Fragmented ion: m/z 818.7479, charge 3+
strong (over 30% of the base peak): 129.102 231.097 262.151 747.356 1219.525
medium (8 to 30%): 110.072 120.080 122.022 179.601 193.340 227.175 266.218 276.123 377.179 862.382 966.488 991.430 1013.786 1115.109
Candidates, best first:
* TEISLVLTSKYDIEDGEAIDSR (90%)
Calculated monoisotopic mass: 2453.2173 Da | Bonds covered: 7 of 21 | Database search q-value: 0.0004 | Protein match: Ras GTPase-activating-like protein IQGAP2 (IQGAP2, Q13576) | Position in protein: 1276-1297 | Neutral mass: 2453.222 Da | Residues whose order the peaks leave open: T1-E2, I3-Y11, D12-I13, G16-I19, S21-R22
Assigned peaks: 231.097 (b2) | 262.151 (y2) | 747.356 (y7) | 1219.525 (y11) | 991.430 (y9) | 862.382 (y8) | 377.179 (y3)

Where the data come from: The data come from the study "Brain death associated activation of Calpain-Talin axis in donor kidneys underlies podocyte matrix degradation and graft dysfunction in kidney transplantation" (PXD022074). The specimen is from Homo sapiens. The study asks whether proteolytic degradation of podocyte cytoskeletal proteins in kidneys donated after brain death relates to post-transplant graft dysfunction. Pooled donor kidney biopsies from suboptimal and good outcome groups were separated by SDS-PAGE, and gel lanes were cut into slices for protein topography and migration analysis (PROTOMAP). Each pool was run in two aliquot lanes. Sample conditions: run type: fraction series; material: kidney cortex biopsy, pooled; fraction: gel slice 05. The digest was prepared with trypsin. Spectra were acquired on Q Exactive HF.